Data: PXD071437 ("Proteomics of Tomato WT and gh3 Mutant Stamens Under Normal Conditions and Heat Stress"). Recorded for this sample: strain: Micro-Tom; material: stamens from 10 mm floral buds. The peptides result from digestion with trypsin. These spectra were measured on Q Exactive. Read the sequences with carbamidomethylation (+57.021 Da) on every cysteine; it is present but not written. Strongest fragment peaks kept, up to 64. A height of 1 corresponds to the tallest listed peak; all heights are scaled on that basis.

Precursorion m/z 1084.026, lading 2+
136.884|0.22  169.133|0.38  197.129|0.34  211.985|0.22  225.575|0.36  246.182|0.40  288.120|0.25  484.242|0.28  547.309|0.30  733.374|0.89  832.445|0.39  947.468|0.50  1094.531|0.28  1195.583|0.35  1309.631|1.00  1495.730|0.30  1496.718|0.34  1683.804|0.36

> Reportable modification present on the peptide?
None.

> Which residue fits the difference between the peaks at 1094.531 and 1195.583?
A difference of 101.052 is observed; it matches threonine (T), residue mass 101.048.

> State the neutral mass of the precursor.
The value is 2166.037 Da, the product of (m/z − 1.00728) and 2.

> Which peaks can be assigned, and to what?
m/z 169.133: internal-PV-28
m/z 197.129: internal-PV
m/z 246.182: y2
m/z 288.120: b3
m/z 484.242: b5
m/z 547.309: y5
m/z 733.374: y7
m/z 832.445: y8
m/z 947.468: y9
m/z 1094.531: y10
m/z 1195.583: y11
m/z 1309.631: y12
m/z 1495.730: y14
m/z 1683.804: y16

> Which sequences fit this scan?
ADTPVSTSVNTFDVGESVDVK
Match probability: 99%
Could also be: none

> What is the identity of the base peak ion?
At m/z 1309.631 the ion is y12, which denotes the last 12 residues (NTFDVGESVDVK), charge 1+.

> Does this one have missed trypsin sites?
Count: 0.

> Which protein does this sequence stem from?
Uncharacterized protein (LOC101261454, A0A3Q7EJU7), residues 522 to 542.